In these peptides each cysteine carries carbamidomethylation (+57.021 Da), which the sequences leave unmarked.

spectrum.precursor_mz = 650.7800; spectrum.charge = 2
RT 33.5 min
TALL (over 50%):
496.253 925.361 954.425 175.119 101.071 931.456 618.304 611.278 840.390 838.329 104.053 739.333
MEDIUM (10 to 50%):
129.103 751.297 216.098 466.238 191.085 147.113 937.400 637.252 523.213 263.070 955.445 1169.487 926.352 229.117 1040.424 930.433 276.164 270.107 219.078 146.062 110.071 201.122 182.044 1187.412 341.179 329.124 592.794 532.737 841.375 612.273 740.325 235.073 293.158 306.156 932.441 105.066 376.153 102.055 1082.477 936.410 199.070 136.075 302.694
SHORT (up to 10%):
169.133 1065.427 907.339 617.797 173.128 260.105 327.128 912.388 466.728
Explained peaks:
imm(Q): 101.071
imm(M): 104.053
imm(Y): 136.075
y1: 175.119
a2: 191.085
b2: 219.078
y2: 276.164
b3-H2O: 329.124
y4: 496.253
y9-H2O 2+: 532.737
y5: 611.278
y6: 739.333
y7: 840.390
y8-H2O: 936.410
y8-NH3: 937.400
y8: 954.425
y9: 1082.477
Plausible peptides:
  MSQNTQDGYTR (very strong)
Modified residues: none | Theoretical neutral mass: 1299.5514 Da | Precursor mass error: -4.5 ppm | From protein: Nuclear RNA export factor 2 (NXF2, Q9GZY0) | Measured neutral mass: 1299.545 Da | Order not fixed by the main ion series: M1-S2, G8-Y9
Another precursor seems to contribute: IDM(+15.99)SSNNGCMR, charge 2, m/z 650.76; its peaks: b2 229.117, y2 306.156, b3 376.153, y4 523.213, y5 637.252, y6 751.297, y7 838.329, y8 925.361

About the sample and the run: The biological source of the sample is Homo sapiens. Proteins were cut into peptides with trypsin. Dissociation method: HCD.